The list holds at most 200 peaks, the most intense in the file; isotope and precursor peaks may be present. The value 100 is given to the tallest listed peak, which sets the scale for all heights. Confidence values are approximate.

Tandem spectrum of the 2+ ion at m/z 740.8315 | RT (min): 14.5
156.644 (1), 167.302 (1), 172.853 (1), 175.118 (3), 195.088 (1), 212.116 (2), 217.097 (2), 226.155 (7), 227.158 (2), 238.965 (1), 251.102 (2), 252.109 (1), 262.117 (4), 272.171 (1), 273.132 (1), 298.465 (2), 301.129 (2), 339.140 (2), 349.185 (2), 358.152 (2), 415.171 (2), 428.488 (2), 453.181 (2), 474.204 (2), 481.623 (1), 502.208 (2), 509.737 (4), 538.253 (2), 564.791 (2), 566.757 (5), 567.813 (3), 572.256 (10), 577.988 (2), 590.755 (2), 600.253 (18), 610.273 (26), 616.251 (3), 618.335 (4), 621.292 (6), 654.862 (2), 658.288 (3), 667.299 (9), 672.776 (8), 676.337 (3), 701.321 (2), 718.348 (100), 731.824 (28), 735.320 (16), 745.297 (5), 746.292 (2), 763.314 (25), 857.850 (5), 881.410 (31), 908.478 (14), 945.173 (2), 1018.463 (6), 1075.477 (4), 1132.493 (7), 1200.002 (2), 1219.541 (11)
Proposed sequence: FNSGGHYPGSQSSR, 0.99
Mods: none
Chemical formula: C62H89N21O22
Error: -0.4 ppm
Explained intensity: 81%
Residues whose order the peaks leave open: G9-Q11
Fragment matches: y1 at 175.118; GH internal at 195.088; GGH internal at 252.109; b2 at 262.117; HY-CO internal at 273.132; HY internal at 301.129; SGGH internal at 339.140; y3 at 349.185; GHY internal at 358.152; GGHY internal at 415.171; y9^2+ at 509.737; y10^2+ at 538.253; y11^2+ at 566.757; a6 at 572.256; b6 at 600.253; y12^2+ at 610.273; y6 at 621.292; y13-H2O^2+ at 658.288; y13^2+ at 667.299; y7-NH3 at 701.321; y7 at 718.348; p-H2O^2+ at 731.824; a7 at 735.320; b7-H2O at 745.297; b7-NH3 at 746.292; b7 at 763.314; y8 at 881.410; y9 at 1018.463; y10 at 1075.477; b11 at 1132.493; y12 at 1219.541

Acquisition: Sampled organism(s): Arabidopsis thaliana. Affinity purification coupled to mass spectrometry in Arabidopsis cell suspension cultures was used to define the composition of the outer kinetochore KMN complex in plants. DSN1, CSM1 (N- and C-terminal GSrhino fusions) and KNL1 (N-terminal fusion) served as baits, each purified in triplicate. Interactors were filtered against a large control AP-MS dataset of non-related baits. Arabidopsis cell cultures expressing GSrhino-tagged baits; GSrhino affinity pull-down, on-bead tryptic digestion; LC-MS/MS on Q Exactive; NSAF-based filtering against a control AP-MS dataset. The sample: material: cell suspension culture; extract: GSrhino affinity purification, on-bead digest. Proteolysis: trypsin. The instrument used was Q Exactive.